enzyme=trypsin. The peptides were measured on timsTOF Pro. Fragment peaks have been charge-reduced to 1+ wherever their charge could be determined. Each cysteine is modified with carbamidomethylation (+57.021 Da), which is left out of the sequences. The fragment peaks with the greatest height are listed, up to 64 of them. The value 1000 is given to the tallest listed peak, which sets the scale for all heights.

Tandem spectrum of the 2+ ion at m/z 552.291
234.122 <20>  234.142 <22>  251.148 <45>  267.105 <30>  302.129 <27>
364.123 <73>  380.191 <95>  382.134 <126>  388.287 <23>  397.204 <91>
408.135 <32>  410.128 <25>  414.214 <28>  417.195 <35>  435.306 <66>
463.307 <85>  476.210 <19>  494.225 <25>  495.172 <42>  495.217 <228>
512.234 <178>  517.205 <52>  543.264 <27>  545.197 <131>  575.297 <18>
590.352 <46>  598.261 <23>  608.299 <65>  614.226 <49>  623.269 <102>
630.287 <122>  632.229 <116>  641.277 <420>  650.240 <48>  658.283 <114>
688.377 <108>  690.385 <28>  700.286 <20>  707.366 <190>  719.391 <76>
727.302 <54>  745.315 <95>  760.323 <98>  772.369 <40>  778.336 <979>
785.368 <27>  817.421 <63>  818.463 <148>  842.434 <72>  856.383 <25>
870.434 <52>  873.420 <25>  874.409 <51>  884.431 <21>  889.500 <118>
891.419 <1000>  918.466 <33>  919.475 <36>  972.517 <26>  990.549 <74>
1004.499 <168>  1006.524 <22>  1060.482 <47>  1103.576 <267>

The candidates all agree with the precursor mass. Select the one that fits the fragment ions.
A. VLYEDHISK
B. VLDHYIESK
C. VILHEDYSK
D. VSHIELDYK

C: VILHEDYSK. How many b and y ions does each candidate match? 4 for A, 4 for B, 10 for C and 1 for D.

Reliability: 0.99
Assigned peaks:
mz,ion
234.14,y2
251.15,int. LH
364.12,int. HED-H2O
380.19,int. LHE
382.13,int. HED
397.20,y3
435.31,a4
463.31,b4
494.23,y4-H2O
495.17,int. EDYS
495.22,y4-NH3
512.23,y4
545.20,int. HEDY
623.27,y5-H2O
641.28,y5
707.37,b6
760.32,y6-H2O
778.34,y6
842.43,a7
870.43,b7
873.42,y7-H2O
891.42,y7
1004.50,y8
1103.58,parent